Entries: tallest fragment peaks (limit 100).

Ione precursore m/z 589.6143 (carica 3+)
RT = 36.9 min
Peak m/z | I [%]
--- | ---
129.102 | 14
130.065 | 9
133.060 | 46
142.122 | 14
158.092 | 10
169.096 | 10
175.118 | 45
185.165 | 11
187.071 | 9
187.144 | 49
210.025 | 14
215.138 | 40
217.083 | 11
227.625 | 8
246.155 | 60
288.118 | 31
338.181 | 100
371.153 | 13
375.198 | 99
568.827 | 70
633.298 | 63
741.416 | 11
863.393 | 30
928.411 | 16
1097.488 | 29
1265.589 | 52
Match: ITDATPASFSSHVDYR
Conf.: high
Alternatives: none close
PTMs: none | Elemental formula: C77H115N21O27 | Precursor error: -3.4 ppm | Bonds covered: 6 of 15 | Protein: Repressible alkaline phosphatase (PHO8, P11491) | Species: Saccharomyces cerevisiae | Measured neutral mass: 1765.821 Da
Fragment matches:
y2	338.181
y11++	633.298
y11	1265.589
a2	187.144
y1	175.118
b2	215.138
int(TDA)	288.118
y7	863.393
y9	1097.488
int(TD)	217.083
y1-NH3	158.092
int(PA)	169.096
int(DA)	187.071

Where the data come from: Derived from Saccharomyces cerevisiae. The protease here was trypsin. The spectra come from Q Exactive, and fragmentation was by HCD.